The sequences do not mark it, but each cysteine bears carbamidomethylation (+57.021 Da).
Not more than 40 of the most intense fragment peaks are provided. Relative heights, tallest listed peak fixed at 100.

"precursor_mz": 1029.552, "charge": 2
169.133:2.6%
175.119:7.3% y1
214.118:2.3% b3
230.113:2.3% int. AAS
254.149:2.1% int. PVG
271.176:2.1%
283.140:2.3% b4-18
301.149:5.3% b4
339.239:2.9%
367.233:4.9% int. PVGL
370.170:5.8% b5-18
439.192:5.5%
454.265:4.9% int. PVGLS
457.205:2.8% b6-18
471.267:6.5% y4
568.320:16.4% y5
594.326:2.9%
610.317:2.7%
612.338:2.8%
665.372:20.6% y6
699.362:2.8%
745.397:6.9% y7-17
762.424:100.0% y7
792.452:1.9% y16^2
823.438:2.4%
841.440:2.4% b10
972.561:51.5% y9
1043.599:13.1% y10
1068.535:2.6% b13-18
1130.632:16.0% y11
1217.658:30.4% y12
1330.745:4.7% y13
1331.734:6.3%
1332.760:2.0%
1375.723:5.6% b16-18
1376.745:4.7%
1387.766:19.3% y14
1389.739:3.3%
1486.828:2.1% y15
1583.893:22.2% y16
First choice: AAASSSPVGLSSAPLPPPPAQR, probability 0.99
Formula: C90H148N26O29
Calculated monoisotopic mass: 2057.0906 Da
Matched intensity: 89%
Protein: Hydrogenobyrinate a,c-diamide synthase (cobB, Q5LPH6)
Residues: 226-247
Species: Ruegeria pomeroyi
Precursor neutral mass: 2057.089 Da

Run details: Species in the dataset: Alteromonas macleodii and Ruegeria pomeroyi DSS-3. Recorded for this sample: strain: DSS-3; material: cells; medium: acetate. Proteolytic enzyme: trypsin. Mass spectrometer used: Orbitrap Fusion.